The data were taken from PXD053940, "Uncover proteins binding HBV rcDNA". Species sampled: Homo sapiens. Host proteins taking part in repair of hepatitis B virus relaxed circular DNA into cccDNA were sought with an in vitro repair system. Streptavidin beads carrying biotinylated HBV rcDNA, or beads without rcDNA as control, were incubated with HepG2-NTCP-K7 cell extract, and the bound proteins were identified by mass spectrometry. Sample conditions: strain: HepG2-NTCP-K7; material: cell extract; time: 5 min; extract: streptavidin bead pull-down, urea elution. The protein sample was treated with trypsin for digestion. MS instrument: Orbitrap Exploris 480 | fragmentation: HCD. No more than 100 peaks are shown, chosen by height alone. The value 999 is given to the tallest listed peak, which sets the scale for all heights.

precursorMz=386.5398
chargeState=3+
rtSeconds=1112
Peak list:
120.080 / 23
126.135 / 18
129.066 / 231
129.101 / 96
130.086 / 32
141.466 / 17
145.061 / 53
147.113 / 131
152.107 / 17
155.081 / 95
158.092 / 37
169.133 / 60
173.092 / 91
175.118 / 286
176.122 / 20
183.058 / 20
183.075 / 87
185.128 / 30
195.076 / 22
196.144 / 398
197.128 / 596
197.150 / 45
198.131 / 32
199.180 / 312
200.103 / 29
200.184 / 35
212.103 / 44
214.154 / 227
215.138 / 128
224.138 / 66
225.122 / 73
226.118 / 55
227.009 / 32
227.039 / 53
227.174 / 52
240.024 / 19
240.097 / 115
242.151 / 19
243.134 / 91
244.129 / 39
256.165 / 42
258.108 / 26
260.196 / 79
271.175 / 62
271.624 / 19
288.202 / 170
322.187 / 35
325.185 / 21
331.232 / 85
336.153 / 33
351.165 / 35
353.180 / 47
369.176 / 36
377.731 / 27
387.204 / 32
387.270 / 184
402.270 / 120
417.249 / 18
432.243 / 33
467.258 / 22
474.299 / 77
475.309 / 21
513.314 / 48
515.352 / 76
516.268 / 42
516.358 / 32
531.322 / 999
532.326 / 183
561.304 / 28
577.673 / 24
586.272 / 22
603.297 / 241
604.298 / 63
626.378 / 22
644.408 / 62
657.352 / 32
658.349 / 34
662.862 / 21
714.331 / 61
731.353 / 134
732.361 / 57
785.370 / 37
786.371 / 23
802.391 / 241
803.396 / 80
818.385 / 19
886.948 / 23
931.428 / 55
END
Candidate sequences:
  LLEAQSH[+57.0215]FR 0.90
Chemical formula: C51H80N16O15
Calculated mass: 1156.5989 Da
Backbone bonds with an ion: 7 of 8
Source protein: Spectrin alpha chain, non-erythrocytic 1 (SPTAN1, Q13813)
Location: 2079-2087
Species: Homo sapiens
Measured neutral mass: 1156.598 Da
Residues the ladder does not order: none
Explained peaks: 175.118 is y(1); 322.187 is y(2); 516.268 is y(3); 603.297 is y(4); 731.353 is y(5); 802.391 is y(6); 931.428 is y(7); 227.174 is b(2); 158.092 is y(1)-17; 586.272 is y(4)-17; 714.331 is y(5)-17; 785.370 is y(6)-17; 199.180 is a(2); 120.080 is imm. F; 176.122 is y(1) isotope; 200.184 is a(2) isotope; 604.298 is y(4) isotope; 732.361 is y(5) isotope; 786.371 is y(6)-17 isotope; 803.396 is y(6) isotope